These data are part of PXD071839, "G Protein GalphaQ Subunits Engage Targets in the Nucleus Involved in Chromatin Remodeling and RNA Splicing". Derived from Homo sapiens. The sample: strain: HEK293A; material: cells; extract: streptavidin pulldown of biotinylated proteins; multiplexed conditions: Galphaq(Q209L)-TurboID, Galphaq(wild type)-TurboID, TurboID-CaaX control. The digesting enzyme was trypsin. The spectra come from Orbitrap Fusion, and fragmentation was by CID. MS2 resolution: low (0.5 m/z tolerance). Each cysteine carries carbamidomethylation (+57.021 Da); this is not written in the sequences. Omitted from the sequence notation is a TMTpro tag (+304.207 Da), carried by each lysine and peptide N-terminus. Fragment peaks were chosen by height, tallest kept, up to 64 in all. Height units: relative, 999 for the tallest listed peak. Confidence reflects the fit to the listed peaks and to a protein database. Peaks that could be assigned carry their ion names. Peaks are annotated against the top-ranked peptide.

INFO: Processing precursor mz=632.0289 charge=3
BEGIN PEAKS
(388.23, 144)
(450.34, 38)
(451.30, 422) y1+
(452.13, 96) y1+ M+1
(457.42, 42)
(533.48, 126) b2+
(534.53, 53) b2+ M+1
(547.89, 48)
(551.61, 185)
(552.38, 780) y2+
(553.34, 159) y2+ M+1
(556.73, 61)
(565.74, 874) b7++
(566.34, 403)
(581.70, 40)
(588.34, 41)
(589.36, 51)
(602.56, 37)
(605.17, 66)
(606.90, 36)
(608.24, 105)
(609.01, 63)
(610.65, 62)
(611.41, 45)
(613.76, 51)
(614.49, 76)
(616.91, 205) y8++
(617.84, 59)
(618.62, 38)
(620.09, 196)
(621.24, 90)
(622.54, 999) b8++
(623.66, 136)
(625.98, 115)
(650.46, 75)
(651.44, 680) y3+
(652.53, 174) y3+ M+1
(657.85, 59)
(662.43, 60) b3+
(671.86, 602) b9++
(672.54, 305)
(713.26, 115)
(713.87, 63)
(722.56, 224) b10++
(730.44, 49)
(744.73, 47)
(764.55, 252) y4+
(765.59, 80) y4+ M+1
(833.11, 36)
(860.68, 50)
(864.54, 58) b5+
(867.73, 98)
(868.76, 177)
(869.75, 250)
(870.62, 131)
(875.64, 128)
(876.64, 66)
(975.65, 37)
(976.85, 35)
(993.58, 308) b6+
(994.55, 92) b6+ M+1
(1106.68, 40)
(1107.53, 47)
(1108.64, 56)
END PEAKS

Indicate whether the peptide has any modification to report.
None.

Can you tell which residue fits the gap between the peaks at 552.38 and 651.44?
The step is 99.06; valine (V) has residue mass 99.07 and matches it.

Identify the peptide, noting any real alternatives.
VEETTEHLVTK
Probability correct: 0.99
Also possible: n/a

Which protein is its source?
Kinesin-like protein KIF11 (KIF11, P52732), residues 1035 to 1045.

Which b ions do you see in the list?
b2, b3, b5, b6, b7, b8, b9 and b10.

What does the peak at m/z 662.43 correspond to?
The signal at m/z 662.43 is annotated b3+: the first 3 residues (VEE), charge 1+.